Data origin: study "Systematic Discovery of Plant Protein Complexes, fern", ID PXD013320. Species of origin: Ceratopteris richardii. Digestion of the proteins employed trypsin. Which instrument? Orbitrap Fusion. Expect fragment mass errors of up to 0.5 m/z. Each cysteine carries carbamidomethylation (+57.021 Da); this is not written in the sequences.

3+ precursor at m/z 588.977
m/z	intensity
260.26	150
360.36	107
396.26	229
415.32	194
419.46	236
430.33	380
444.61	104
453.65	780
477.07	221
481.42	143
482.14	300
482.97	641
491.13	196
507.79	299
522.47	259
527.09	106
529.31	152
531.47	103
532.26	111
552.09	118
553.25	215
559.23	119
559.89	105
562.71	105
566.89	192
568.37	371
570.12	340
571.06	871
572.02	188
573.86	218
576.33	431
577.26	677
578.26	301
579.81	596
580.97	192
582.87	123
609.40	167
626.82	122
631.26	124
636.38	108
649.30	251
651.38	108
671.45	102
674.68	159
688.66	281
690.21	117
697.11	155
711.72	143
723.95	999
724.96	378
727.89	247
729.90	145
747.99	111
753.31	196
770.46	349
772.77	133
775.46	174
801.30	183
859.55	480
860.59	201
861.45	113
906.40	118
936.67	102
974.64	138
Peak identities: 260.26 y2; 396.26 b6 2+; 430.33 y7 2+; 453.65 b7 2+; 529.31 b4-H2O; 649.30 y5; 753.31 b12 2+; 859.55 y7; 860.59 y7 13C; 906.40 b7; 974.64 y8
Candidates, best first:
* RFDKEDDPLFLELK (confident, 99%)
PTMs: none
Calculated mass: 1763.9094 Da
Cleavages seen: 4 of 13
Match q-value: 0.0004
Protein match: trans-cinnamate 4-monooxygenase (KP509_32G042900, A0A8T2QUB8)
Location: 201-214
Protein's organism: Ceratopteris richardii
Residues whose order the peaks leave open: R1-D6, P8-L9, F10-E12, L13-K14